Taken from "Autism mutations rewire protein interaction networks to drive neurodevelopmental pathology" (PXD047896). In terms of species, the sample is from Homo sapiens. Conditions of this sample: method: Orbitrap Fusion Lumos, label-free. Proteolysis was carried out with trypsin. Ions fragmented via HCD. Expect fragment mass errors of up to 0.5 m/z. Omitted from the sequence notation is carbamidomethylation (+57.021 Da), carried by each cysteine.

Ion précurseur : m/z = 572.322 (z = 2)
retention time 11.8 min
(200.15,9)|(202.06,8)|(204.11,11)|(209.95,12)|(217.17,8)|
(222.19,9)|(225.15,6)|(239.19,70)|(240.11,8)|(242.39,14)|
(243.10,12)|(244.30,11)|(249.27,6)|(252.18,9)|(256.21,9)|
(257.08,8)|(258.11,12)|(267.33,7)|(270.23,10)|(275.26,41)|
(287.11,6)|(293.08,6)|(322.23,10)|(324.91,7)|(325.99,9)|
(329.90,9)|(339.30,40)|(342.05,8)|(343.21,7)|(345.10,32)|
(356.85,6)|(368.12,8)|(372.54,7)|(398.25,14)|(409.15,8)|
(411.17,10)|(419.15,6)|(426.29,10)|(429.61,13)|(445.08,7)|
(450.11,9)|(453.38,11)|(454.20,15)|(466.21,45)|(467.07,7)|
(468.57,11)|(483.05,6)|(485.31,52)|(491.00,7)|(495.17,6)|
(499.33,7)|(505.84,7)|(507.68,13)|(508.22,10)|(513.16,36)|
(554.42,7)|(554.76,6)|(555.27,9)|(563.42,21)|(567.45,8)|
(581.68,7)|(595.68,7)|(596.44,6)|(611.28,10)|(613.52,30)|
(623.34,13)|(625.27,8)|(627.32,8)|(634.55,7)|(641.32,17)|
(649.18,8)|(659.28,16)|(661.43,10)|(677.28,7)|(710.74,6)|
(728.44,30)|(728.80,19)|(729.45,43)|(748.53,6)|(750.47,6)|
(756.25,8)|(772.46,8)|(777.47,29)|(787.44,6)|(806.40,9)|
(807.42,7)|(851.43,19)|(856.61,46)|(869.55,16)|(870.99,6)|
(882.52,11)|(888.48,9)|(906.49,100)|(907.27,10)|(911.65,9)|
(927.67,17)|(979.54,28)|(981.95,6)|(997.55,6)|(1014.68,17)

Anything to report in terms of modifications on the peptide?
No, none to report.

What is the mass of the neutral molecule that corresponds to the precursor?
From (m/z − 1.00728) × 2 we get 1142.629 Da.

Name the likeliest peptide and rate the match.
ESAKDQPLKK
How sure: high

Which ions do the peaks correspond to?
b2+: 217.17
b3-H2O+: 270.23
y2+: 275.26
b4-H2O+: 398.25
y4+: 485.31
prec-H2O++: 563.42
y5+: 613.52
b6-H2O+: 641.32
y6+: 728.44
b8-H2O+: 851.43
y7+: 856.61
b8+: 869.55
y8+: 927.67
b9-H2O+: 979.54
y9+: 1014.68

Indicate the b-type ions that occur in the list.
b2 and b8.